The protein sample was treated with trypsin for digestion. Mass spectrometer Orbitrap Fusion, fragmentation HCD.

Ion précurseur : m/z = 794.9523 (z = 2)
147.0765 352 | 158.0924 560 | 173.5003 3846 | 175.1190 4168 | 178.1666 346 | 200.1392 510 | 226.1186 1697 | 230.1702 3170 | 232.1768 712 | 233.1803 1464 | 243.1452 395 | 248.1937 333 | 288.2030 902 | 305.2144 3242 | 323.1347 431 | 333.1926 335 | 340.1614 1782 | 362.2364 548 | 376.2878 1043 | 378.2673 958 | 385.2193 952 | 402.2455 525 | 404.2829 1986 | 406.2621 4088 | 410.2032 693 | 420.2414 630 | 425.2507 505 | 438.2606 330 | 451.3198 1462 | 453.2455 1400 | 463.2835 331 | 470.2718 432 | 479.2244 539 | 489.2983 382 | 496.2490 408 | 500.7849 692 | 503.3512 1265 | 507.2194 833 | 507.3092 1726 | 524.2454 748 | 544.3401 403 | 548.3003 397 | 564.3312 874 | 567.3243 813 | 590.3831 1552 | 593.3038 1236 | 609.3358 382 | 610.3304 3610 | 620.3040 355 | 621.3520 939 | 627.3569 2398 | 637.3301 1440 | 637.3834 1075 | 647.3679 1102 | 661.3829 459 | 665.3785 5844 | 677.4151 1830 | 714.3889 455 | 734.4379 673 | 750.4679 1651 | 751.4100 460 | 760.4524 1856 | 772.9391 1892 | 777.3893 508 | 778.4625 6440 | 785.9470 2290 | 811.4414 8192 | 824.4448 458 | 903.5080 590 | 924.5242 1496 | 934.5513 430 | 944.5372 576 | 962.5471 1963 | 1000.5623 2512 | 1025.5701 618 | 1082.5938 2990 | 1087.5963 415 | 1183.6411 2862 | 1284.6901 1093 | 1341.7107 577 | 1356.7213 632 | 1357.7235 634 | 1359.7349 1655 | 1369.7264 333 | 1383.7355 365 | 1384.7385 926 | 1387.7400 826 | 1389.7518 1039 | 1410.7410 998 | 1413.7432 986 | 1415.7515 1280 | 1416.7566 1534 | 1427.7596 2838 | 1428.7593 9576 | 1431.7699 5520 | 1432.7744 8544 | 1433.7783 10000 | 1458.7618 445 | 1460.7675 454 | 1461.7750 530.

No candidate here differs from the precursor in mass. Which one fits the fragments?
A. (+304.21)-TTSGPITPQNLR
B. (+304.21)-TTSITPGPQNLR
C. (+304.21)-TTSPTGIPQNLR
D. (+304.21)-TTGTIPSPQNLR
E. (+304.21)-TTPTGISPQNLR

Candidate D. The matched b and y ions number 9 for A, 9 for B, 9 for C, 16 for D and 10 for E.

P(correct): 0.99
Peak annotations:
y1-NH3 158.09
y1 175.12
y2 288.20
intact tag 305.21
internal-PQN 340.16
a1 378.27
y3-NH3 385.22
y3 402.25
b1 406.26
internal-PSPQ 410.20
internal-PQNL 453.25
b2-H2O 489.30
b2 507.31
internal-PSPQN 524.25
b3 564.33
y5-NH3 610.33
y5 627.36
internal-PSPQNL 637.33
a4 637.38
b4-H2O 647.37
b4 665.38
y6 714.39
a5 750.47
b5-H2O 760.45
b5 778.46
parent-H2O^2+ 785.95
y7 811.44
y8 924.52
a7 934.55
b7-H2O 944.54
b7 962.55
y9 1025.57
y10 1082.59
y11 1183.64